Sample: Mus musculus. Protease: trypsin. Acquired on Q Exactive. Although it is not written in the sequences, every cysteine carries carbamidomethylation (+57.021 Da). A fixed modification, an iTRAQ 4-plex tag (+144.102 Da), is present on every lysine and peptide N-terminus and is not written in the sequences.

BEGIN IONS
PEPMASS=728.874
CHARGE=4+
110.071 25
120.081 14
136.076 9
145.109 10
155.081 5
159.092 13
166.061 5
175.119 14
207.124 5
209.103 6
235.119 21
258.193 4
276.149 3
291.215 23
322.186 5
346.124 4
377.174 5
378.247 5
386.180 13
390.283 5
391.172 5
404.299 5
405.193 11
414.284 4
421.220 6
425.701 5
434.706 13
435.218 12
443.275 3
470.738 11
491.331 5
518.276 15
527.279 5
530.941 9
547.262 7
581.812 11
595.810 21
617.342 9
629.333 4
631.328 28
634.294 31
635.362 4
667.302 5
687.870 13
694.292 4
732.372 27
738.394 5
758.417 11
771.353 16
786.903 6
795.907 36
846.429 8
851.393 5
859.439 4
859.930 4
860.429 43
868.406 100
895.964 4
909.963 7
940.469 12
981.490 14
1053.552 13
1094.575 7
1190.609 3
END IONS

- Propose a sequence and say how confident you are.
  MEIVDHALHALTDEVIIPHSGWER
Assignment confidence: 0.99

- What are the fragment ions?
  y7 (868.406), b14 2+ (860.429), b13 2+ (795.907), y5 (634.294), b10 2+ (631.328), b5 (732.372), immonium H (110.071), b9 2+ (595.810), internal PH (235.119), y6 (771.353), b3 (518.276), y1 (175.119), y8 (981.490), y6 2+ (386.180), y7 2+ (434.706), b8 (1053.552), b11 2+ (687.870), immonium W (159.092), b7 (940.469), b6 2+ (435.218), b7 2+ (470.738), b2 (405.193), cleaved tag (145.109), b13 3+ (530.941), b4 (617.342), y4 (547.262), b15 2+ (909.963), y9 (1094.575), b13-H2O 2+ (786.903), b10 3+ (421.220), internal HA (209.103), internal HAL (322.186), b8 2+ (527.279), internal PH-CO (207.124), b12 2+ (738.394), y6-H2O 2+ (377.174), y7-H2O 2+ (425.701), internal PHSGWE (694.292), internal TDE (346.124), b1 (276.149), b9 (1190.609)

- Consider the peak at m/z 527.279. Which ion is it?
  The peak at m/z 527.279 belongs to b8 2+, i.e. the first 8 residues (MEIVDHAL), charge 2+.

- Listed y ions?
  y1, y4, y5, y6, y7, y8 and y9.

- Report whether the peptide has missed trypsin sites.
  No missed sites.

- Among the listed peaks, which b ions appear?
  b1, b2, b3, b4, b5, b6, b7, b8, b9, b10, b11, b12, b13, b14 and b15.